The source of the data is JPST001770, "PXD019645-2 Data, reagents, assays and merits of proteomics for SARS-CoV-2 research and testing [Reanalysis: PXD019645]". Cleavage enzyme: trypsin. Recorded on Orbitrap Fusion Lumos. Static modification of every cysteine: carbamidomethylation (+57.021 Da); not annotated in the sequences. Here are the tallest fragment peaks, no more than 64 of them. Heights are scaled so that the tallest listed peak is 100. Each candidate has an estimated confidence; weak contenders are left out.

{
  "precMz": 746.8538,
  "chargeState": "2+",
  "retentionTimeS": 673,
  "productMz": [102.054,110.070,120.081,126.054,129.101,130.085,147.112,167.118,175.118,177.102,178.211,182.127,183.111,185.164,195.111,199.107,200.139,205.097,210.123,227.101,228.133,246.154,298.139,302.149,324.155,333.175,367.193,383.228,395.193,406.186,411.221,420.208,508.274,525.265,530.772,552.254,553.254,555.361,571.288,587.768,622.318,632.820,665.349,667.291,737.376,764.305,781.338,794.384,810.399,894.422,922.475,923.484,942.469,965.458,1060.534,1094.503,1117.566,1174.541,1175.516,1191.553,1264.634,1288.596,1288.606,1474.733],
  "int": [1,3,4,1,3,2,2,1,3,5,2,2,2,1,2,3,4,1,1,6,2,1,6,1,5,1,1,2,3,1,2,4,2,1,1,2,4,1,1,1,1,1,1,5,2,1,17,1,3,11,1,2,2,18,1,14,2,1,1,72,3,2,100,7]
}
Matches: {"GFPPEAINNFCAR": "secure, 99%"}
Calculated monoisotopic mass: 1491.6929 Da | Explained intensity: 83% | Order not shown by the fragments: G1-F2
Annotation:
y1: 175.118
y2: 246.154
y3: 406.186
y4: 553.254
y5: 667.291
y6: 781.338
y7: 894.422
y8: 965.458
y9: 1094.503
y10: 1191.553
y11: 1288.606
b2: 205.097
b3: 302.149
y6-NH3: 764.305
y10-NH3++: 587.768
a2: 177.102
internal PP-CO: 167.118
internal PP: 195.111
internal PE-CO: 199.107
internal IN-CO: 200.139
internal PE: 227.101
internal IN: 228.133
internal PEA: 298.139
internal PPE: 324.155
internal PPEA: 395.193
internal PEAI: 411.221
internal PPEAI: 508.274
internal PEAIN: 525.265
internal PPEAIN: 622.318
imm. E: 102.054
imm. F: 120.081